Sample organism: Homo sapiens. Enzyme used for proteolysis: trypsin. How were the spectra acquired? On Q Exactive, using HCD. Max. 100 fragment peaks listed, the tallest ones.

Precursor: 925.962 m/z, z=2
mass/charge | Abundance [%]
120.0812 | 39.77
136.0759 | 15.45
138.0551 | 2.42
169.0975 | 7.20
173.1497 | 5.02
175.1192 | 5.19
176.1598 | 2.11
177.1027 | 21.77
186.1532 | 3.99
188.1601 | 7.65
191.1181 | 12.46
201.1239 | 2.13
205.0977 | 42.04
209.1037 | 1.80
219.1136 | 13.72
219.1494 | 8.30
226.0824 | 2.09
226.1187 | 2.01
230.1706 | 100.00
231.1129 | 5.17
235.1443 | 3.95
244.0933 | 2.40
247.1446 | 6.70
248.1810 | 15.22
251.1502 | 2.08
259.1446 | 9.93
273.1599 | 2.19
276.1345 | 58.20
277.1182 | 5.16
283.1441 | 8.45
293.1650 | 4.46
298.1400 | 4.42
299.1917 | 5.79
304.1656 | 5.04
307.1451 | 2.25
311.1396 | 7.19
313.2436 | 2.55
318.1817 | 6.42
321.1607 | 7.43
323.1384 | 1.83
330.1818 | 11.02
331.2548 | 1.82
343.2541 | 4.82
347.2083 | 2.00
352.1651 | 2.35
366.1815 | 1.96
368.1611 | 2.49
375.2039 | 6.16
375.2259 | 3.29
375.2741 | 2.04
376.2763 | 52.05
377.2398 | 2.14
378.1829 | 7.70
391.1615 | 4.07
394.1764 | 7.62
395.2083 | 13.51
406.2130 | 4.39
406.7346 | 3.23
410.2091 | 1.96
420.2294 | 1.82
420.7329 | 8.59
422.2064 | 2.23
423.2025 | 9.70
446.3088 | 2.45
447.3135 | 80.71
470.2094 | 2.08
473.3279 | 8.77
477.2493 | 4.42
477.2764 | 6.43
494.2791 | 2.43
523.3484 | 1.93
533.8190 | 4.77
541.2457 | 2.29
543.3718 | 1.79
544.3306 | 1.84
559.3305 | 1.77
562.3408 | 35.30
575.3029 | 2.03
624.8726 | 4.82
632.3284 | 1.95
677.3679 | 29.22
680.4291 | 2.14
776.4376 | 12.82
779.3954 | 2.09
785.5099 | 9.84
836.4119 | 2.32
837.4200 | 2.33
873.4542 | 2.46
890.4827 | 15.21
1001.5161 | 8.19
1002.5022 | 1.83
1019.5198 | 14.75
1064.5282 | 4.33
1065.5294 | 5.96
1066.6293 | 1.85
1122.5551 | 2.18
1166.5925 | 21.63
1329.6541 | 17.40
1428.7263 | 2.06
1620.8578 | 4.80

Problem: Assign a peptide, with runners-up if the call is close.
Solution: GFAFVYFENVDDAK(+229.16)
Posterior probability: 99%

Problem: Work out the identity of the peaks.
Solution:
- 376.2763: y1
- 447.3135: y2
- 562.3408: y3
- 677.3679: y4
- 776.4376: y5
- 890.4827: y6
- 1019.5198: y7
- 1166.5925: y8
- 1329.6541: y9
- 1428.7263: y10
- 205.0977: b2
- 276.1345: b3
- 423.2025: b4
- 544.3306: y3-H2O
- 873.4542: y6-NH3
- 1001.5161: y7-H2O
- 1002.5022: y7-NH3
- 779.3954: y11-H2O(2+)
- 177.1027: a2
- 395.2083: a4
- 191.1181: int FA-CO
- 219.1136: int FA
- 219.1494: int FV-CO
- 226.0824: int EN-H2O
- 244.0933: int EN
- 247.1446: int FV
- 277.1182: int FE
- 283.1441: int YF-CO
- 311.1396: int YF
- 318.1817: int AFV
- 366.1815: int FAF
- 391.1615: int FEN
- 410.2091: int FVY
- 120.0812: F immonium
- 136.0759: Y immonium
- 230.1706: tag ion

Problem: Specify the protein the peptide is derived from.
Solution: Transformer-2 protein homolog beta (TRA2B, P62995), residues 160 to 173.